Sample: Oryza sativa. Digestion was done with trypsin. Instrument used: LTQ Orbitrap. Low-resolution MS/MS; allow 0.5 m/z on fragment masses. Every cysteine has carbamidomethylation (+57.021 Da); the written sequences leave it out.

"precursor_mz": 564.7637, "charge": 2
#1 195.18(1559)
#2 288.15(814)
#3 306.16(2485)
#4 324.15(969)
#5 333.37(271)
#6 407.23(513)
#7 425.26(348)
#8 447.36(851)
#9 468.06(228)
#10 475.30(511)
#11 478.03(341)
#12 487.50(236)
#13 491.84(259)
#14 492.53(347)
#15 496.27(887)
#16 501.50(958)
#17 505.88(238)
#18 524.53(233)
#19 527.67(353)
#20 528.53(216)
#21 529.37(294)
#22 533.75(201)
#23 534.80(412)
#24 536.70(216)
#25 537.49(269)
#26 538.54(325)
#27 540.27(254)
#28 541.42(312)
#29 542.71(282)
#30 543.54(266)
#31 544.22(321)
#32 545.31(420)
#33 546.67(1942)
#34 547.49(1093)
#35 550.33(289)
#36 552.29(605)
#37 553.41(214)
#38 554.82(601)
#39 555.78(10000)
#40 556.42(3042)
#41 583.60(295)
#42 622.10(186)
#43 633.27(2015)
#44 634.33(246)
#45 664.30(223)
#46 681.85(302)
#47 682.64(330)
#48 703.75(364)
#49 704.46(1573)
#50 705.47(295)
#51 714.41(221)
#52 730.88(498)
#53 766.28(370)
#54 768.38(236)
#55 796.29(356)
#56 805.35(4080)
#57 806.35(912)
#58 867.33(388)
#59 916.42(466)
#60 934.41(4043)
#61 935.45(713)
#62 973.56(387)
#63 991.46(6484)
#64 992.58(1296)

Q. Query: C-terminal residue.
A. Residue: arginine (R).

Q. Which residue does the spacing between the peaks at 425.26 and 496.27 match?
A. Measured gap 71.01 versus residue mass 71.04: a match to alanine (A).

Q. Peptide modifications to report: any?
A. No, there is none to report.

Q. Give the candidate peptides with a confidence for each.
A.
- HGETAWNASR | 0.99

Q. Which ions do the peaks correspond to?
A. 195.18 [b2], 306.16 [b3-H2O], 324.15 [b3], 333.37 [y3], 407.23 [b4-H2O], 425.26 [b4], 447.36 [y4], 496.27 [b5], 555.78 [p-H2O++], 633.27 [y5], 634.33 [y5 13C], 664.30 [b6-H2O], 704.46 [y6], 705.47 [y6 13C], 796.29 [b7], 805.35 [y7], 806.35 [y7 13C], 867.33 [b8], 916.42 [y8-H2O], 934.41 [y8], 935.45 [y8 13C], 973.56 [y9-H2O], 991.46 [y9], 992.58 [y9 13C]

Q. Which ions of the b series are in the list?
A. b2, b3, b4, b5, b7 and b8.

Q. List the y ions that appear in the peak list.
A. y3, y4, y5, y6, y7, y8 and y9.

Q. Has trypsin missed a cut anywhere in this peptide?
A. No missed sites.

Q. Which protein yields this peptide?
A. Os08g0476400 protein (Os08g0476400, C7J5G9), residues 83 to 92; number of other genes with the same peptide: 1.